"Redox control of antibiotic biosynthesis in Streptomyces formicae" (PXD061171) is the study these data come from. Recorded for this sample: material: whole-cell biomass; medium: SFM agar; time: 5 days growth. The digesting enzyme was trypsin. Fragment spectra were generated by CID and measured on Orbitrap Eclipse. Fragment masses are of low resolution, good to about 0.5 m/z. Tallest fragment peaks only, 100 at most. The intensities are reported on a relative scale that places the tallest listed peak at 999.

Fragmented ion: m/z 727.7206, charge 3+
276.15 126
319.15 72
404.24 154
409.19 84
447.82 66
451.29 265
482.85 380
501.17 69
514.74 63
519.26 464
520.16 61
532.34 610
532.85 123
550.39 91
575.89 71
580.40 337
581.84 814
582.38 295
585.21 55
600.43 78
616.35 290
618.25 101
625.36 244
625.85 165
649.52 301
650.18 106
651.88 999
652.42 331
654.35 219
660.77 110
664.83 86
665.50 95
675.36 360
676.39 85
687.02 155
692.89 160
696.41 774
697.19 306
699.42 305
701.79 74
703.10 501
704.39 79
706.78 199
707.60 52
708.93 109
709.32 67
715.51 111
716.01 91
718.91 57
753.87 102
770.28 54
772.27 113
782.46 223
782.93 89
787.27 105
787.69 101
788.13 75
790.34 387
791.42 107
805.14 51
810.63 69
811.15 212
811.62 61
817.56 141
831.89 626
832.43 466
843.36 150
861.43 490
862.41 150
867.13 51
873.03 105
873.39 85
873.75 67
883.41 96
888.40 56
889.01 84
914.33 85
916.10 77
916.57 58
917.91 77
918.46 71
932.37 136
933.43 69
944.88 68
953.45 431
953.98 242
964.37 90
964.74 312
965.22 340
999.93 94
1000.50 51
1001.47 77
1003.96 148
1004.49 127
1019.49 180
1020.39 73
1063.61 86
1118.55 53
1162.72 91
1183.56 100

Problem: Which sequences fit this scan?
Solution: {"(+304.21)-AADAALFVVSAADGVDGATR": 0.99}

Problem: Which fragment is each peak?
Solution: 276.15 (y2), 404.24 (y4), 519.26 (y5), 520.16 (y5 isotope), 616.35 (b10-H2O++ or b4-NH3), 618.25 (y6), 625.36 (b10++), 651.88 (b11-H2O++), 675.36 (y7), 676.39 (y7 isotope), 696.41 (b12++), 704.39 (b5), 753.87 (b13++), 782.46 (b14++), 790.34 (y8), 791.42 (y8 isotope), 810.63 (y17++), 817.56 (b6), 831.89 (b15++), 843.36 (y9-H2O), 861.43 (y9), 862.41 (y9 isotope), 917.91 (b17++), 932.37 (y10), 933.43 (y10 isotope), 953.45 (b18++), 1001.47 (y11-H2O), 1003.96 (b19++), 1019.49 (y11), 1020.39 (y11 isotope), 1063.61 (b8), 1118.55 (y12), 1162.72 (b9)

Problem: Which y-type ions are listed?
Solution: y2, y4, y5, y6, y7, y8, y9, y10, y11, y12 and y17.